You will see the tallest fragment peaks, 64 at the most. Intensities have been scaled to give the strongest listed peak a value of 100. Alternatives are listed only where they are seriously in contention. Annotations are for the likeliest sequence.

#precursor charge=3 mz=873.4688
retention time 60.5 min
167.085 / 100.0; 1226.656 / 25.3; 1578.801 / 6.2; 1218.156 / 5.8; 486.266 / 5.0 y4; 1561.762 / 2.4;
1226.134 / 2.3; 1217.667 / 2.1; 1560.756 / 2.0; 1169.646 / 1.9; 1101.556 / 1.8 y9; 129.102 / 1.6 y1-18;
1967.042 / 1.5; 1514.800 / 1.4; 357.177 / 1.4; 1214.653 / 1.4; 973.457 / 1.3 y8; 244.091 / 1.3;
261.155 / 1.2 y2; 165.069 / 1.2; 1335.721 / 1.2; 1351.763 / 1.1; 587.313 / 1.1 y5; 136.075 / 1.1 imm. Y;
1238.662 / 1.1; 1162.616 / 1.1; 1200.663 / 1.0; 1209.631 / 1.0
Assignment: MATLKDQLIYNLLKEEQTPQNK
Probability correct: 90%
Other contenders: none
Molecular formula: C115H192N30O37S
Monoisotopic mass: 2617.3785 Da
Intensity explained: 8%
Backbone bonds with an ion: 5 of 21
Protein's organism: Homo sapiens
Stretches of unproven order: M1-L13, E15-Q17, P19-Q20, N21-K22

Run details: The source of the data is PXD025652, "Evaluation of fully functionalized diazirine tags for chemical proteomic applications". The sample under study is from Homo sapiens. Proteolysis: trypsin. Instrument used: Orbitrap Fusion Lumos. Fragmentation used: HCD.